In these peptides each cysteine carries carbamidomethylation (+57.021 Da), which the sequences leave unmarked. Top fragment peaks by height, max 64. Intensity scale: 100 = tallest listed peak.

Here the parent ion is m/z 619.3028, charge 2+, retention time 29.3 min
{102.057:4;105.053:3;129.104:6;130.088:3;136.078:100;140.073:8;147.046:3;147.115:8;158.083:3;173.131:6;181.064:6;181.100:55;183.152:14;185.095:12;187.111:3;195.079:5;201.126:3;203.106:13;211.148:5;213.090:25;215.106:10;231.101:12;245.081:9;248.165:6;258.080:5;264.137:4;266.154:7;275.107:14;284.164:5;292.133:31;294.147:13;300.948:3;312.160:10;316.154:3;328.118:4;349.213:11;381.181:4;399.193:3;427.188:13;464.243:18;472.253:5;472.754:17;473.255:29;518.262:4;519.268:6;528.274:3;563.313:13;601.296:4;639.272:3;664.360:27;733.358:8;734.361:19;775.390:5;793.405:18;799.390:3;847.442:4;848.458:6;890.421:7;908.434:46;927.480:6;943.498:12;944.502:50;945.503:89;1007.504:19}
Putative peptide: ETVDETVDTTK
Posterior probability: 99%
Other contenders: none in contention
Theoretical neutral mass: 1236.5721 Da; Intensity explained: 31%; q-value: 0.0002; Source protein: Protein GrpE (grpE, A0A1D2LDY7); Position in protein: 8-18; Species: Brochothrix thermosphacta; Stretches of unproven order: E1-T2
Labelled peaks: [(147.115, "y1"), (248.165, "y2"), (349.213, "y3"), (464.243, "y4"), (563.313, "y5"), (664.360, "y6"), (793.405, "y7"), (908.434, "y8"), (1007.504, "y9"), (231.101, "b2"), (129.104, "y1-H2O"), (130.088, "y1-NH3"), (775.390, "y7-H2O"), (890.421, "y8-H2O"), (213.090, "b2-H2O"), (312.160, "b3-H2O"), (427.188, "b4-H2O"), (102.057, "a1"), (203.106, "a2"), (316.154, "int(TVD)")]

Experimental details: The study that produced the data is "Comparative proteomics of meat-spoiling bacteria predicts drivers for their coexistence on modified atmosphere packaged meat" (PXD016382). Sample conditions: material: bacterial cells; medium: meat simulation medium; time: exponential growth phase. Cleaved with trypsin. Precursors were fragmented using HCD; instrument: Q Exactive HF-X.